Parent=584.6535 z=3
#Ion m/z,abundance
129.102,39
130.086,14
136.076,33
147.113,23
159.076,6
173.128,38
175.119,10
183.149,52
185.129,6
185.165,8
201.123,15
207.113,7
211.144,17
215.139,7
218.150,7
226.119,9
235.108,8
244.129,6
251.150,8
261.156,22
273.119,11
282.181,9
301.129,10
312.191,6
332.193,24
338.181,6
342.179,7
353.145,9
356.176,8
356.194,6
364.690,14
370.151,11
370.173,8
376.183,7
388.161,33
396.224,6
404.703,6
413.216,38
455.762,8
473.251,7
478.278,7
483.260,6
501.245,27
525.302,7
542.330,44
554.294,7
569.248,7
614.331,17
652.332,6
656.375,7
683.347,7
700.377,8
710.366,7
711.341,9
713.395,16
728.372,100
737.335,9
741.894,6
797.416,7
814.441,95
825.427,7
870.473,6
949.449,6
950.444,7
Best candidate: YSHIINPITGNPIANK
Confidence in the match: confident
Also possible: none found
PTMs: none | Theoretical neutral mass: 1750.9366 Da | Intensity explained: 79% | Bond coverage: 12 of 15 | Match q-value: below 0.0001
Ions assigned: 147.113 -> y1 | 261.156 -> y2 | 332.193 -> y3 | 542.330 -> y5 | 656.375 -> y6 | 713.395 -> y7 | 814.441 -> y8 | 388.161 -> b3 | 501.245 -> b4 | 614.331 -> b5 | 728.372 -> b6 | 364.690 -> b6^2+ | 825.427 -> b7 | 413.216 -> b7^2+ | 129.102 -> y1-18 | 130.086 -> y1-17 | 244.129 -> y2-17 | 525.302 -> y5-17 | 797.416 -> y8-17 | 370.151 -> b3-18 | 710.366 -> b6-18 | 711.341 -> b6-17 | 356.176 -> b6-17^2+ | 404.703 -> b7-17^2+ | 473.251 -> a4 | 700.377 -> a6 | 159.076 -> internal-TG | 183.149 -> internal-PI-28 | 185.129 -> internal-IA | 211.144 -> internal-PI | 215.139 -> internal-IT | 251.150 -> internal-HI | 273.119 -> internal-TGN | 282.181 -> internal-PIA | 312.191 -> internal-PIT | 338.181 -> internal-SHI | 370.173 -> internal-TGNP | 396.224 -> internal-NPIA | 478.278 -> internal-HIIN | 483.260 -> internal-PITGN | 136.076 -> imm. Y

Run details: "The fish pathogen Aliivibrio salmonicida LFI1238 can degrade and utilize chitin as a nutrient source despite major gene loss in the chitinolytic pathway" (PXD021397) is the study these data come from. In terms of species, the sample is from Aliivibrio salmonicida LFI1238. Proteins were proteolysed with trypsin. Instrument used: Q Exactive. Fragmentation used: HCD.